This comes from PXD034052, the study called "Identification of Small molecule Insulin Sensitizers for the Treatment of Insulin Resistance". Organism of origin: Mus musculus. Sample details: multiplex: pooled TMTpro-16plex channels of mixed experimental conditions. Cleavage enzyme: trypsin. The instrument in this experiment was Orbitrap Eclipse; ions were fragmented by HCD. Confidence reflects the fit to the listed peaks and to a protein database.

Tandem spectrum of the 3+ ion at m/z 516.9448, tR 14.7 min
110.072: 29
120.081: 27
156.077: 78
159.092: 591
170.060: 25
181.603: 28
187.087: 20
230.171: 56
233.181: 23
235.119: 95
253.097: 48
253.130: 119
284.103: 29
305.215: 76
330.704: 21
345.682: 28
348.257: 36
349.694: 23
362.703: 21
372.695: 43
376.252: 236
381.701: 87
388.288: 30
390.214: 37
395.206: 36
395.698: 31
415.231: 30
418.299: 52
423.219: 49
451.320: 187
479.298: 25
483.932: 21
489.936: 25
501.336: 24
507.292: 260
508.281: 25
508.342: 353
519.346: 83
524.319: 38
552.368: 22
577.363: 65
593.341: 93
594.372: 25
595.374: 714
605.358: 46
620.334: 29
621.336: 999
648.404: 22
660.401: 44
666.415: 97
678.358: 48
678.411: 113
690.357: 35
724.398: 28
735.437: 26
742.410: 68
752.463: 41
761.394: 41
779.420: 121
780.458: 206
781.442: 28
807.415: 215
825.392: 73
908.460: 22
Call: (+304.21)-AMNWM(+15.99)SGK(+304.21) (99%)
Calculated monoisotopic mass: 1547.8086 Da | Error: +2.6 ppm | Matched intensity: 67% | Backbone bonds with an ion: 7 of 7 | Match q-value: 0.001 | Taxon: Mus musculus | Residues the ladder does not order: none
Fragment matches:
b3+: 621.336
y3+: 595.374
imm. W: 159.092
y2+: 508.342
b2+: 507.292
b1+: 376.252
b4+: 807.415
y1+: 451.320
a4+: 779.420
y4-CH4SO+: 678.411
a3+: 593.341
whole tag: 305.215
y4+: 742.410
y3-H2O+: 577.363
a1+: 348.257
y4-H2O+: 724.398
a2+: 479.298
y4-H2O++: 362.703